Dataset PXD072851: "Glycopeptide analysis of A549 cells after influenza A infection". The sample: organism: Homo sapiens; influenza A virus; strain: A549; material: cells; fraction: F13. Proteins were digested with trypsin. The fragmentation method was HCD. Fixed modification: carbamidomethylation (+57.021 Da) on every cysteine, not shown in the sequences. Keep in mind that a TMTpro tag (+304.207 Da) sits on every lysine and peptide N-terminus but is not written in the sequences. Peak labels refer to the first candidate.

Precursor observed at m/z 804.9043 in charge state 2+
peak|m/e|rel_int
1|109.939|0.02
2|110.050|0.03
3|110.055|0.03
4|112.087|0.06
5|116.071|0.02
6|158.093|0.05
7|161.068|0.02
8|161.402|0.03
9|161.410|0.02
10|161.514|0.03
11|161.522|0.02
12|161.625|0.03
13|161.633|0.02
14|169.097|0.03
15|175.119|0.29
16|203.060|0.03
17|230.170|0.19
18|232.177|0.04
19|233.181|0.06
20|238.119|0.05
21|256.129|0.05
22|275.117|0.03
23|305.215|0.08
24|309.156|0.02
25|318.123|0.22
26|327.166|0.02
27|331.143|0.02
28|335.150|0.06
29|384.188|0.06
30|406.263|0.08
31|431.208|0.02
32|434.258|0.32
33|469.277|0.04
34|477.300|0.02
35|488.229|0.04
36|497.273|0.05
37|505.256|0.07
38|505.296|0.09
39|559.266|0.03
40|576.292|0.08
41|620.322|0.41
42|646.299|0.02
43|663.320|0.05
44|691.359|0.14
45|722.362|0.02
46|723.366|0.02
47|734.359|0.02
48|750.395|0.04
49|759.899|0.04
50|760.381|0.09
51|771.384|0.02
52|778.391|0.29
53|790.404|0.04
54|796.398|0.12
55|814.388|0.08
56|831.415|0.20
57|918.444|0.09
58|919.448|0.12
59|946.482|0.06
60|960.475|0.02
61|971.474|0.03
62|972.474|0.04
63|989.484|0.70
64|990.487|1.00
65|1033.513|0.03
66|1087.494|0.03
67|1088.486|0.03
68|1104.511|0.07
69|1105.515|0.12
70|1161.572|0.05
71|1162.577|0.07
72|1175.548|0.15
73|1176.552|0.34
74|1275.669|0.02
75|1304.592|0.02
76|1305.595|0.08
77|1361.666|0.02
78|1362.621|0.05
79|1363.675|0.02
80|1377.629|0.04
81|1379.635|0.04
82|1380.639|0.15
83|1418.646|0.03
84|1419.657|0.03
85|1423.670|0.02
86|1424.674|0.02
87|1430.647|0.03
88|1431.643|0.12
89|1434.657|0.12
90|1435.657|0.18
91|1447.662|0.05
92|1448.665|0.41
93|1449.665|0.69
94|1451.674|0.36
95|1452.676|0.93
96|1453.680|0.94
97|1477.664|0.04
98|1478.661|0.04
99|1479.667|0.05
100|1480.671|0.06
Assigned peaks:
989.484: y10
620.322: b3
434.258: b1
778.391: b5
175.119: y1
318.123: y2-NH3
831.415: y8
1175.548: y12
691.359: b4
918.444: y9
505.296: b2
760.381: b5-H2O
406.263: a1
305.215: whole tag
814.388: y8-NH3
576.292: y5
1104.511: y11
505.256: y4
1162.577: b10 M+1
335.150: y2
946.482: b7
384.188: internal-PASAG
112.087: imm. R-NH3
663.320: y6
256.129: internal-ASP
238.119: internal-ASP-H2O
1161.572: b10
158.093: y1-NH3
497.273: internal-PASAGI
488.229: y4-NH3
750.395: a5
1033.513: b8
559.266: y5-NH3
1087.494: y11-NH3
971.474: y10-H2O
646.299: y6-NH3
431.208: y3-NH3
477.300: a2
331.143: internal-GIC
734.359: y7
327.166: internal-ASPA
Matches:
  EADASPASAGICR [99%]
PTMs: only the fixed ones
Chemical formula: C59[13C]7H110N18[15N]2O24S
Mass error: +2.6 ppm
Backbone bonds with an ion: 12 of 12
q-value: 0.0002
Protein match: Nuclear pore complex protein Nup85 (NUP85, Q9BW27)
Neutral mass: 1607.794 Da
Order taken from the database: none